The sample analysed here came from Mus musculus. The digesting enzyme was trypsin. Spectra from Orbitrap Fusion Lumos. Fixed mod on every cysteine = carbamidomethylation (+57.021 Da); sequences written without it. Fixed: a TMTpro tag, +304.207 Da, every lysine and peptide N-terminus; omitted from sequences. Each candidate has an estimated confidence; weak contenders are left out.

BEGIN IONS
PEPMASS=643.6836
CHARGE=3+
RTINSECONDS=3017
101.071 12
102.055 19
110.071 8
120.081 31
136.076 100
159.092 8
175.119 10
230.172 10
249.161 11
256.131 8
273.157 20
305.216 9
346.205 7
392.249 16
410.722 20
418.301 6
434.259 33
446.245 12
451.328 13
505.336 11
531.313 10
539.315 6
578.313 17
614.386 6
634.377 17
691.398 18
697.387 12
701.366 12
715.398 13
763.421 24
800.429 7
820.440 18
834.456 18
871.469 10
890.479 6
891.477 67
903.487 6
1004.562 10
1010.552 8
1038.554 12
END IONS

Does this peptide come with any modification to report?
None to report.

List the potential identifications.
EPPSLTEAVYSIYR (confident)

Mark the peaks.
102.055 -> Imm-E | 136.076 -> Imm-Y | 175.119 -> y1 | 305.216 -> tag ion | 434.259 -> b1 | 531.313 -> b2 | 697.387 -> b4-H2O | 701.366 -> y5 | 715.398 -> b4 | 800.429 -> y6 | 871.469 -> y7